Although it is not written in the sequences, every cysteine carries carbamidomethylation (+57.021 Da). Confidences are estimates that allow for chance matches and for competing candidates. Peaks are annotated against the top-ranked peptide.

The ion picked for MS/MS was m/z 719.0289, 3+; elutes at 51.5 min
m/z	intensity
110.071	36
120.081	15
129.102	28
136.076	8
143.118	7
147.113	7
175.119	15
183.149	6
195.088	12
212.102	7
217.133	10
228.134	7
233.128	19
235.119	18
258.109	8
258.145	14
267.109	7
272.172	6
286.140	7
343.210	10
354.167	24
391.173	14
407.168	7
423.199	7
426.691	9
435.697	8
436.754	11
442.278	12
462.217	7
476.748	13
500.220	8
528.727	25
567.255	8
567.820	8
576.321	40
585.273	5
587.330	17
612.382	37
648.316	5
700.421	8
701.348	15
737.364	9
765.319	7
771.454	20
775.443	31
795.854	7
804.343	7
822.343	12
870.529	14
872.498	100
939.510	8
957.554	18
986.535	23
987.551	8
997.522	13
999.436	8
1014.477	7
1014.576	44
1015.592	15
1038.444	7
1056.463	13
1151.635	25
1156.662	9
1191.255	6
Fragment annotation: 175.119 y(1); 272.172 y(2); 343.210 y(3); 442.278 y(4); 612.382 y(6); 775.443 y(7); 872.498 y(8); 436.754 y(8)^2+; 986.535 y(9); 1156.662 y(11); 235.119 b(2); 435.697 b(9)^2+; 999.436 b(10); 500.220 b(10)^2+; 1056.463 b(11); 528.727 b(11)^2+; 585.273 b(12)^2+; 354.167 b(3)-18; 391.173 b(8)-18^2+; 426.691 b(9)-18^2+; 1038.444 b(11)-18; 195.088 internal HG; 212.102 internal NP; 228.134 internal LN; 258.109 internal AEG; 407.168 internal HGPD; 110.071 H immonium; 136.076 Y immonium
ID: HPHGPDASAEGLNPYGLVAPR [0.99]
Elemental formula: C95H143N29O29 | Matched intensity: 51% | Bonds covered: 12 of 20 | Protein match: Fermitin family homolog 3 (FERMT3, Q86UX7) | Residues: 490-510 | Taxon: Homo sapiens | Observed mass: 2154.065 Da | Order not fixed by the main ion series: H1-P2, H3-A9, G16-L17

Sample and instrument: The material is from Homo sapiens. The sample: clinical group: histologically normal; time: adult; material: platelets; extract: SDS-PAGE gel protein fractionation; method: gel fractionation, LTQ Orbitrap Elite; fraction: 08. The fragmentation method was HCD.